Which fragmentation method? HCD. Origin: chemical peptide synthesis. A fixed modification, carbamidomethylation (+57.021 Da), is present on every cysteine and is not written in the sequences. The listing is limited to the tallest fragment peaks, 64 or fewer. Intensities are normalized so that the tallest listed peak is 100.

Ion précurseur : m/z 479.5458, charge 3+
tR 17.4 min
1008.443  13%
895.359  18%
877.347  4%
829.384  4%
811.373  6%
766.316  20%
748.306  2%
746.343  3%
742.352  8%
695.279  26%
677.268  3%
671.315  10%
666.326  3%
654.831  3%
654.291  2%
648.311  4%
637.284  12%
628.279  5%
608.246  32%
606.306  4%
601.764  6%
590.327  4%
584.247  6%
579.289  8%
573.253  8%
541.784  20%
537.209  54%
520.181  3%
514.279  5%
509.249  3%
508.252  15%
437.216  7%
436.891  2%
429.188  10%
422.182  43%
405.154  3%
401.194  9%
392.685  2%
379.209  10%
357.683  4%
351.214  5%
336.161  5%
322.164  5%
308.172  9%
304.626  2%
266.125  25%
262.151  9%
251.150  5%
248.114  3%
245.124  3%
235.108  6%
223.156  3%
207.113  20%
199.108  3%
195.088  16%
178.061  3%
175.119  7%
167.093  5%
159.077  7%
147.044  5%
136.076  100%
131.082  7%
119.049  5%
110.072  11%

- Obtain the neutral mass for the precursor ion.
  1435.616 Da, i.e. (m/z − 1.00728) × 3.

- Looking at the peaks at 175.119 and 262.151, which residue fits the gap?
  The step is 87.032; serine (S) has residue mass 87.032 and matches it.

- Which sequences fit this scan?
  YAGHLEASADCSR (prob. 99%)

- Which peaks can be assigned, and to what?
  - 110.072: immonium H
- 131.082: internal AS-28
- 136.076: immonium Y
- 159.077: internal AS
- 167.093: internal GH-28
- 175.119: y1
- 195.088: internal GH
- 207.113: a2
- 223.156: internal HL-28
- 235.108: b2
- 245.124: y2-17
- 251.150: internal HL
- 262.151: y2
- 266.125: internal AGH
- 304.626: y5^2
- 308.172: internal GHL
- 336.161: b6^2
- 379.209: internal AGHL
- 401.194: a4
- 405.154: y3-17
- 422.182: y3
- 429.188: b4
- 437.216: internal GHLE
- 520.181: y4-17
- 537.209: y4
- 573.253: y10^2
- 601.764: y11^2
- 608.246: y5
- 628.279: y12-18^2
- 637.284: y12^2
- 671.315: b6
- 677.268: y6-18
- 695.279: y6
- 742.352: b7
- 748.306: y7-18
- 766.316: y7
- 811.373: b8-18
- 829.384: b8
- 877.347: y8-18
- 895.359: y8
- 1008.443: y9

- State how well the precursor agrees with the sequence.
  By calculation the m/z is 479.5456, which means an error of +0.4 ppm.

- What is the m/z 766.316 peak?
  For m/z 766.316, the assignment is y7: the last 7 residues (ASADCSR), charge 1+.

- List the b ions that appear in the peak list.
  b2, b4, b6, b7 and b8.